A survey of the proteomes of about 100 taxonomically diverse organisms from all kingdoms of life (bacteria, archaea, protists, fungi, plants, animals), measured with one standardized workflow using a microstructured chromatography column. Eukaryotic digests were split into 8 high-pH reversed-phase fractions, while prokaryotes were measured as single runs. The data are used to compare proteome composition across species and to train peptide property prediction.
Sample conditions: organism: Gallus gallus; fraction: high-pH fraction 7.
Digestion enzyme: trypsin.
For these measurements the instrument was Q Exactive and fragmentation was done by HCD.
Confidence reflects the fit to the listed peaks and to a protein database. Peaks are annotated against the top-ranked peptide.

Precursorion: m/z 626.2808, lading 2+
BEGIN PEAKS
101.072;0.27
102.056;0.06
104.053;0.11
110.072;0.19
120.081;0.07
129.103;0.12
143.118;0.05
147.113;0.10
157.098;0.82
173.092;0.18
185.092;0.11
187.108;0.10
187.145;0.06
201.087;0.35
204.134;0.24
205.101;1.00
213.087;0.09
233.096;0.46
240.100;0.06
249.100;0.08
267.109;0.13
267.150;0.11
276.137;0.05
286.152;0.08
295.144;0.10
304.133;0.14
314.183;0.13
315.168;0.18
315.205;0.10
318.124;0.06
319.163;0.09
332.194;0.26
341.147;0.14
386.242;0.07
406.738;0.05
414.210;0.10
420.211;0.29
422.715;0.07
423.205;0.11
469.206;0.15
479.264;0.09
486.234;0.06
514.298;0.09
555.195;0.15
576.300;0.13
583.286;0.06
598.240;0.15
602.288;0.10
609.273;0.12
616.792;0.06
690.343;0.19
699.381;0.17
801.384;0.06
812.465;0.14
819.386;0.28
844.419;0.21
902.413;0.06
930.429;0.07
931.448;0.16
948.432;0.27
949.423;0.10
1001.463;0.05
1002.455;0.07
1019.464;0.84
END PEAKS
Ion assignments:
ion	m/z
y1 +K	147.113
y2 +G	204.134
y3 +D	319.163
y4 +T	420.211
y6 +GV	576.300
y7 +N	690.343
y8 +E	819.386
y9 +E	948.432
y10 +A	1019.464
b2 +TM	233.096
b3 +A	304.133
y1-H2O	129.103
y2-NH3	187.108
y8-H2O	801.384
y9-H2O	930.429
y10-H2O	1001.463
a2	205.101
a3	276.137
GV internal	157.098
AE-CO internal	173.092
AE internal	201.087
imm(E)	102.056
imm(M)	104.053
Putative peptide: TMAEENGVTDGK
Conf.: 0.99
Alternative assignments: n/a
Mods: none
Theoretical neutral mass: 1250.5449 Da
Precursor mass error: +1.7 ppm
Explained intensity: 57%
Bond coverage: 9 of 11
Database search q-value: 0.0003
Protein: Cell growth-regulating nucleolar protein (LYAR, A0A8V0Y4W0)
Protein's organism: Gallus gallus
Order not fixed by the main ion series: T1-M2, G7-V8